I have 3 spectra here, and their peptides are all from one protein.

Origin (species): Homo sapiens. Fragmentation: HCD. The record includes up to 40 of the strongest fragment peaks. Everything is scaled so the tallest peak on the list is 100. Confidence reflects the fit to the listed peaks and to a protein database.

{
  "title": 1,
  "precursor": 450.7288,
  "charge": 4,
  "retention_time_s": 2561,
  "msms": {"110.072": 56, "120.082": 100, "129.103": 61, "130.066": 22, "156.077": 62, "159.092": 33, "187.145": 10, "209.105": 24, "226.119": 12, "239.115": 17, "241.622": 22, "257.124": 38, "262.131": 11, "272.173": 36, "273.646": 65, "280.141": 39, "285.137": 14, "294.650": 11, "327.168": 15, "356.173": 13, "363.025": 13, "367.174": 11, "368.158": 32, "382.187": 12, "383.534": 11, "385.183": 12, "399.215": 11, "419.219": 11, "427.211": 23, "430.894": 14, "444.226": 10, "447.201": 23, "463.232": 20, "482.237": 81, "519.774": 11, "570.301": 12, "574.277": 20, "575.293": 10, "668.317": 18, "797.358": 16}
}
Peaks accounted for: Imm-H = 110.072, Imm-F = 120.082, y1 = 156.077, Imm-W = 159.092, AH internal = 209.105, PQ internal = 226.119, y2-18 = 239.115, y4^2 = 241.622, y2 = 257.124, b3-18 = 262.131, b3 = 280.141, HF internal = 285.137, PQT internal = 327.168, AHF internal = 356.173, y3-18 = 367.174, y3-17 = 368.158, y3 = 385.183, a4 = 399.215, b4 = 427.211, KEW internal = 444.226, y7^2 = 463.232, y4 = 482.237, y8^2 = 519.774, y9^2 = 570.301, b5 = 574.277, y5 = 668.317, y6 = 797.358
Likeliest peptide: AAHFFSTLKEWPQTH
Estimated probability: 0.99
Close rivals: none

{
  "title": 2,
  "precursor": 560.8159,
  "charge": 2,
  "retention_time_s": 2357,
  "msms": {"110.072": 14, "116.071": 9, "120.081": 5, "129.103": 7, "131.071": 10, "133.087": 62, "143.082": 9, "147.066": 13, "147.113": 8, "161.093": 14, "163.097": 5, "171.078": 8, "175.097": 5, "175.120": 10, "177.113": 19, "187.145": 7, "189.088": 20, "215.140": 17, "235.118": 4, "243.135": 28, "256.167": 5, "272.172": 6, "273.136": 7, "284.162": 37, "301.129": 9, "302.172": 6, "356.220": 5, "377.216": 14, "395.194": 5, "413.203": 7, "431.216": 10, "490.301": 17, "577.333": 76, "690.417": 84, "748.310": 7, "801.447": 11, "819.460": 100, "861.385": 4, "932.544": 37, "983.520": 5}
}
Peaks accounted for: a2 = 161.093, b2-18 = 171.078, y1 = 175.120, TI-28 internal = 187.145, b2 = 189.088, TI internal = 215.140, IE internal = 243.135, b3-18 = 284.162, b3 = 302.172, IEL internal = 356.220, y3 = 377.216, b4-18 = 413.203, b4 = 431.216, y4 = 490.301, y5 = 577.333, y6 = 690.417, y7-18 = 801.447, y7 = 819.460, y8 = 932.544
Likeliest peptide: STIELSITTR
Estimated probability: 0.99
Close rivals: none

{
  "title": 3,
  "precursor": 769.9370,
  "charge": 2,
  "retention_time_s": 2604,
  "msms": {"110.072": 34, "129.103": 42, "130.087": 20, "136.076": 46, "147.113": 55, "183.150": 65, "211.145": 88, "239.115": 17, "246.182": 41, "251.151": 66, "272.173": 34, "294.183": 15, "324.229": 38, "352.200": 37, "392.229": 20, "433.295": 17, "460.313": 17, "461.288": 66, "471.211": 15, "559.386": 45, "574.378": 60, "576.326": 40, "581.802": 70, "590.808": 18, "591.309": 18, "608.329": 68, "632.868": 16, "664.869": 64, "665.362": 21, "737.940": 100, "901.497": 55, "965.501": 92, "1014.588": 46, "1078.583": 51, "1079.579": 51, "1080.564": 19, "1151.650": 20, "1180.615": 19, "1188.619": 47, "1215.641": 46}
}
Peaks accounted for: Imm-H = 110.072, y1-18 = 129.103, y1-17 = 130.087, y1 = 147.113, a2 = 183.150, b2 = 211.145, y2 = 246.182, LH internal = 251.151, b3 = 324.229, a4 = 433.295, y4 = 460.313, b4 = 461.288, y5 = 559.386, b5 = 574.378, y11-64^2 = 576.326, b11-18^2 = 581.802, b11^2 = 590.808, b11^2 M+1 = 591.309, y11^2 = 608.329, y12-64^2 = 632.868, y12^2 = 664.869, p-64^2 = 737.940, y9-64 = 901.497, y9 = 965.501, y10-64 = 1014.588, y10 = 1078.583, y10 M+1 = 1079.579, y11-64 = 1151.650, b11 = 1180.615, y11 = 1215.641
Likeliest peptide: PILHLSGM(ox)DVTIVK
Estimated probability: 0.99
Close rivals: none

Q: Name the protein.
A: Acylglycerol kinase, mitochondrial (AGK, Q53H12).

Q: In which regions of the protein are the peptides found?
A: PILHLSGMDVTIVK (86-99), AAHFFSTLKEWPQTH (234-248), STIELSITTR (309-318).

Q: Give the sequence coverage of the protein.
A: In residues: 39 of 422, or 9%.